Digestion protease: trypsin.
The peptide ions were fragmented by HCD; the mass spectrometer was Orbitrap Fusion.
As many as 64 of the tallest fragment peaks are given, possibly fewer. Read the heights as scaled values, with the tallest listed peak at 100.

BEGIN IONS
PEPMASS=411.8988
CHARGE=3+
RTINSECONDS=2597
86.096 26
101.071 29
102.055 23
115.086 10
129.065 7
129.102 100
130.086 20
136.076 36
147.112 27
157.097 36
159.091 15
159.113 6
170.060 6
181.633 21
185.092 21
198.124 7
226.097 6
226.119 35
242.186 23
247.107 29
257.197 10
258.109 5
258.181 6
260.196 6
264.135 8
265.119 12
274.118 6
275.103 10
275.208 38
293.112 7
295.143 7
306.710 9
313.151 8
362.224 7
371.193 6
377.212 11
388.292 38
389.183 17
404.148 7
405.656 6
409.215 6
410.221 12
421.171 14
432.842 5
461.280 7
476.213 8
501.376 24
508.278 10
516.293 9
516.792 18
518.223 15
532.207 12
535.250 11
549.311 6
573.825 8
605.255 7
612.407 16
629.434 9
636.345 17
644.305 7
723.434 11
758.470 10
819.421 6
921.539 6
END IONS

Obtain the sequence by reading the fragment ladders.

Precursor at m/z 411.8988 and 3+, hence neutral mass 1232.675 Da.

y series, C-terminal residue first, counted from water plus a proton (19.018):
y1 147.112: +128.094 = K
y2 275.208: +128.096 = K
y3 388.292: +113.084 = L/I
y4 501.376: +113.084 = L/I
y5 629.434: +128.058 = Q
y6 758.470: +129.036 = E
y7 921.539: +163.069 = Y
Whole peptide (MH+) minus the last y ion: 312.14 = residues not identified by this step

b series, read from the N-terminus, starting from a proton (1.007):
b2 185.092: +184.085 = maybe P + S; order not shown
b3 313.151: +128.059 = Q
b4 476.213: +163.062 = Y
b5 605.255: +129.042 = E

These steps get as far as {184.085}QYEQLLKK, leaving the gaps open. I and L are not distinguished.

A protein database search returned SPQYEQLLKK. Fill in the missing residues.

SP weighs 184.085, for the gap of 184.085.
Peptide mass: 1232.676 Da (calculated).

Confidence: very high
Assigned peaks: immonium L/I = 86.096, immonium Q = 101.071, immonium E = 102.055, y1-18 = 129.102, y1-17 = 130.086, immonium Y = 136.076, y1 = 147.112, a2 = 157.097, b2 = 185.092, internal PQ-28 = 198.124, internal PQ = 226.119, internal LK = 242.186, y2-18 = 257.197, internal EQ = 258.109, y2-17 = 258.181, internal YE-28 = 265.119, internal YE-18 = 275.103, y2 = 275.208, internal YE = 293.112, b3-18 = 295.143, y5-17^2 = 306.710, b3 = 313.151, internal EQL = 371.193, y3 = 388.292, internal PQY = 389.183, internal QYE = 421.171, b4 = 476.213, y4 = 501.376, y8-18^2 = 516.293, y8-17^2 = 516.792, internal PQYE = 518.223, y9^2 = 573.825, b5 = 605.255, y5-17 = 612.407, y5 = 629.434, y6 = 758.470, y7 = 921.539